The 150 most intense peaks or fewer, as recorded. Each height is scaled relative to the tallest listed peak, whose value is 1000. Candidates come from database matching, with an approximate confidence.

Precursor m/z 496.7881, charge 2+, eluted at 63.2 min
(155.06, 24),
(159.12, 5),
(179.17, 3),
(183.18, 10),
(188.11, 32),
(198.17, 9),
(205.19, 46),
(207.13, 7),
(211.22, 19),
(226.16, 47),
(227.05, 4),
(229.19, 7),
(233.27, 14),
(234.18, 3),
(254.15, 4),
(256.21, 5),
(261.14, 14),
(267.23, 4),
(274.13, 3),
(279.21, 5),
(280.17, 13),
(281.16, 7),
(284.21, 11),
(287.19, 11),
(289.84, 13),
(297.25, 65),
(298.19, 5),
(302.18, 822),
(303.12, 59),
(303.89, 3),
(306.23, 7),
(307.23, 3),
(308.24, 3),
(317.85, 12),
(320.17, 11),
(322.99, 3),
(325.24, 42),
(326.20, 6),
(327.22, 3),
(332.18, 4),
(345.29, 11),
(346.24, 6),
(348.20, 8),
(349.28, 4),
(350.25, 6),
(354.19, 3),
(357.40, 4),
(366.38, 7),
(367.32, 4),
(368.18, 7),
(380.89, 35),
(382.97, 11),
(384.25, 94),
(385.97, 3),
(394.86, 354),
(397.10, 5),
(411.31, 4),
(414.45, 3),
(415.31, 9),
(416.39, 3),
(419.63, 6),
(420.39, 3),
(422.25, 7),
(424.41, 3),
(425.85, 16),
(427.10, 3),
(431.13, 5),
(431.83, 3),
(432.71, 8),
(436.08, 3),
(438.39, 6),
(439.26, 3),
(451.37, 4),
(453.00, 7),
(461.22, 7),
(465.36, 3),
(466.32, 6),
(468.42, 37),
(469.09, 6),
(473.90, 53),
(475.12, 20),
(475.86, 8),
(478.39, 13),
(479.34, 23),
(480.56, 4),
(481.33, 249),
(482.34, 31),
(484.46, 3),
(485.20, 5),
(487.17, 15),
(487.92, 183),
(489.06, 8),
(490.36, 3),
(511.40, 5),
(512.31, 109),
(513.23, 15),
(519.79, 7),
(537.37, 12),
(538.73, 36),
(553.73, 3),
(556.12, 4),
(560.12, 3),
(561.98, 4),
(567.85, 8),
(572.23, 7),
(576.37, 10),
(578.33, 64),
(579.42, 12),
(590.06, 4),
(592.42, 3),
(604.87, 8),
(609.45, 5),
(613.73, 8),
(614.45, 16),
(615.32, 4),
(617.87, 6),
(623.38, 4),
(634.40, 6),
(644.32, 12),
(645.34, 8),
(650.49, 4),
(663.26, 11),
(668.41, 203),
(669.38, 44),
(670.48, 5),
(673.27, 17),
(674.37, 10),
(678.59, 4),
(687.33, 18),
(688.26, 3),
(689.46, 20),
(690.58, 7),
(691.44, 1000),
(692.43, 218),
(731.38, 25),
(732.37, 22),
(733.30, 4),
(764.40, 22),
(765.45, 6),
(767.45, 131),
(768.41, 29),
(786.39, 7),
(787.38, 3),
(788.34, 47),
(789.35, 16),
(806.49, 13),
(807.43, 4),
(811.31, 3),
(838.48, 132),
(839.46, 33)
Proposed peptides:
1) GPAVRPLPW, confident
Modified residues: none
Theoretical neutral mass: 991.5603 Da
Precursor error: +1.3 ppm
Share of listed intensity explained: 78%
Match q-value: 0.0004
Protein's organism: Homo sapiens
Precursor neutral mass: 991.562 Da
Order not fixed by the main ion series: none
Annotation: b2 155.06, y1-NH3 188.11, y1 205.19, b3 226.16, a4 297.25, y2 302.18, b4 325.24, y6^2+ 384.25, b8^2+ 394.86, y8^2+ 468.42, b5 481.33, b5 13C 482.34, precursor-H2O^2+ 487.92, y4 512.31, y4 13C 513.23, b6 578.33, b6 13C 579.42, y5 668.41, y5 13C 669.38, b7 691.44, b7 13C 692.43, y6 767.45, y6 13C 768.41, y7 838.48, y7 13C 839.46

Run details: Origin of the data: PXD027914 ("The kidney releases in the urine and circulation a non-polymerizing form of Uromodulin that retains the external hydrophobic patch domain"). The sample analysed here came from Homo sapiens. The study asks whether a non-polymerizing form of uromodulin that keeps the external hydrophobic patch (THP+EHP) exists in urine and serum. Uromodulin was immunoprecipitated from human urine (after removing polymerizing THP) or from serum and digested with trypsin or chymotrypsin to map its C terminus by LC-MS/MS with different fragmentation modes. Recorded for this sample: method: Orbitrap Fusion Lumos, chymotrypsin digest, CID. The digesting enzyme was chymotrypsin. Fragmentation | CID. Fragments were measured at unit resolution, so match them within 0.5 m/z.